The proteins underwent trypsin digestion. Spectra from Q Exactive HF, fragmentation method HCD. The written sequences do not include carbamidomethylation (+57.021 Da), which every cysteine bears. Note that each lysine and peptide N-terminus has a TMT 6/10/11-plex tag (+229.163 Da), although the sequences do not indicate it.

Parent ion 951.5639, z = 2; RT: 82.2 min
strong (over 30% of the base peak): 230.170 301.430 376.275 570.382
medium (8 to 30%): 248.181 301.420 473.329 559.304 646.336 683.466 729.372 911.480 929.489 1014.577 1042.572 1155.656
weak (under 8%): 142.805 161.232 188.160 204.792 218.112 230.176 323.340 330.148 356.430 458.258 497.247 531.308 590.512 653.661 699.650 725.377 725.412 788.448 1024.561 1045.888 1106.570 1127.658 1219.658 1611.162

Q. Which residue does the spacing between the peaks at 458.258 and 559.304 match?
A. It works out to 101.046, which fits threonine (T) (residue mass 101.048).

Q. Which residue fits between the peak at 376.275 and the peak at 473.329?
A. Observed difference: 97.054. Matching residue: proline (P). Residue mass: 97.053.

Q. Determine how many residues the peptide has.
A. Peptide length = 14 residues.

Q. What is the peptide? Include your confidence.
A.
1. GNGTSM(+15.99)ISLIIPPK (confidence 99%)

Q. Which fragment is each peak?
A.
y3	570.382
y1	376.275
whole tag	230.170
y2	473.329
b8-CH4SO	929.489
b9-CH4SO	1042.572
b10-CH4SO	1155.656
b6-CH4SO	729.372
b5	646.336
y4	683.466
b4	559.304
a4	531.308
b10	1219.658
b9	1106.570
b3	458.258

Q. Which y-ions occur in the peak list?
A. y1, y2, y3 and y4.

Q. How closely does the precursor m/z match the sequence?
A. The computed m/z is 951.5604; the error is therefore +3.7 ppm.